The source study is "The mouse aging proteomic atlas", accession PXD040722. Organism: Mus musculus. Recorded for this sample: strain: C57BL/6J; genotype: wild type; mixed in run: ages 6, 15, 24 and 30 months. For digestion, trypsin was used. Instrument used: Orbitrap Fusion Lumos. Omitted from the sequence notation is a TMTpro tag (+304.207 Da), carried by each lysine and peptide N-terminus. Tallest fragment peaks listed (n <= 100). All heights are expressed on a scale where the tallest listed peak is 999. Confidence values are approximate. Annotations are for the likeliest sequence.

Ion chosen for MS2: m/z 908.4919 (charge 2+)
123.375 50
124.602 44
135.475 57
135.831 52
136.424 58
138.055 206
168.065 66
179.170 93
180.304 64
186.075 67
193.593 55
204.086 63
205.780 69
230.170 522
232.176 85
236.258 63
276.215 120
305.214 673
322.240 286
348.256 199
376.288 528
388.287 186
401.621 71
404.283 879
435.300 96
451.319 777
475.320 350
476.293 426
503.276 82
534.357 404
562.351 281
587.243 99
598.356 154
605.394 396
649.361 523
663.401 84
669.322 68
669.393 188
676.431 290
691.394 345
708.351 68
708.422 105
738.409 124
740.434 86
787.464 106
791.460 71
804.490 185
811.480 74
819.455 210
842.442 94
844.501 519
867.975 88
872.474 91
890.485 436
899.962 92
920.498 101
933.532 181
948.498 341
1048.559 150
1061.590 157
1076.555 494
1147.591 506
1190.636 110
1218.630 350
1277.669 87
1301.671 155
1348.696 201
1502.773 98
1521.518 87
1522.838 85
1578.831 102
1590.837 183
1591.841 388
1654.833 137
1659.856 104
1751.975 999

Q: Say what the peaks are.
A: y1 +K at 451.319 | y2 +M[+15.9949] at 598.356 | y3 +A at 669.393 | y4 +A at 740.434 | b1 +V at 404.283 | b2 +A at 475.320 | b3 +S at 562.351 | b4 +E at 691.394 | b5 +Q at 819.455 | b6 +E at 948.498 | b7 +Q at 1076.555 | b8 +A at 1147.591 | b9 +A at 1218.630 | y3-CH4SO at 605.394 | y4-CH4SO at 676.431 | y5-CH4SO at 804.490 | y6-CH4SO at 933.532 | y7-CH4SO at 1061.590 | y9-CH4SO at 1277.669 | y10-CH4SO at 1348.696 | b10-CH4SO at 1301.671 | a1 at 376.288 | a3 at 534.357 | a4 at 663.401 | a5 at 791.460 | a6 at 920.498 | a7 at 1048.559 | a9 at 1190.636 | cleaved tag at 305.214

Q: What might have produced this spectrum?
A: VASEQEQAAM[+15.9949]K - 0.99

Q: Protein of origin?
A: Ninein (Nin, Q61043), residues 645 to 655.

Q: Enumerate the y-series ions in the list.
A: y1, y2, y3 and y4.